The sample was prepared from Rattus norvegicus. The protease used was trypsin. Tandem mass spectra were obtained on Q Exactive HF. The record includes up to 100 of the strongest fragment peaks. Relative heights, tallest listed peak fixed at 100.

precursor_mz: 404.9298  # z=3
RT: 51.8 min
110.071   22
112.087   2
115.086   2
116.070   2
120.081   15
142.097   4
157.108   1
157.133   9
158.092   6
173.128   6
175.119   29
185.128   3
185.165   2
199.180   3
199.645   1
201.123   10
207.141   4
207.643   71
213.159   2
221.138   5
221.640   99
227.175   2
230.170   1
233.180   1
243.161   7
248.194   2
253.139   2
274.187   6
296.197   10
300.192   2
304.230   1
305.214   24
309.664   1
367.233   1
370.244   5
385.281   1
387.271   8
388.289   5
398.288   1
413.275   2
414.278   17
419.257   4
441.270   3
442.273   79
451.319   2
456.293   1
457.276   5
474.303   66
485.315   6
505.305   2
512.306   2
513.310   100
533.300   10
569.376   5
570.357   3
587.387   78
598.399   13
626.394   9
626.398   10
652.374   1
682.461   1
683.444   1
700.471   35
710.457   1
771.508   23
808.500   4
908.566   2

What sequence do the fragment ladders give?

The precursor, m/z 404.9298 with charge state 3+, has neutral mass 1211.768 Da.

y ladder as read from the C-terminus, with water plus a proton (19.018) as the base:
y1 175.119: +156.101 = R
y2 274.187: +99.068 = V
y3 387.271: +113.084 = L/I
y4 474.303: +87.032 = S
y5 587.387: +113.084 = L/I
y6 700.471: +113.084 = L/I
y7 771.508: +71.037 = A
Gap between the last y ion and the whole peptide (MH+): 441.27 = H with the terminal +304.21

The b series goes from the N-terminus, and its starting value is a proton (1.007):
b1 442.273: +441.266 = H with the terminal +304.21
b2 513.310: +71.037 = A
b3 626.394: +113.084 = L/I

The peptide comes out as [TMTpro]-HALLSLVR, calculated mass 1211.767 Da. The steps do not tell L from I, so the letters chosen there are not shown by the ladders.

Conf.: confident, 99%
Annotation: imm(H) 110.071; imm(R-NH3) 112.087; y1-H2O 157.108; AL-CO internal 157.133; y1-NH3 158.092; LS-CO internal 173.128; y1 175.119; AL internal 185.128; LV-CO internal 185.165; LL-CO internal 199.180; LS internal 201.123; LV internal 213.159; b1²⁺ 221.640; LL internal 227.175; y2 274.187; SLV internal 300.192; intact tag 305.214; b4²⁺ 370.244; y3 387.271; LSLV internal 413.275; a1 414.278; b1 442.273; y4-H2O 456.293; y4-NH3 457.276; y4 474.303; a2 485.315; b2 513.310; y5-H2O 569.376; y5-NH3 570.357; y5 587.387; a3 598.399; b3 626.394; y6-H2O 682.461; y6-NH3 683.444; y6 700.471; y7 771.508; b5-H2O 808.500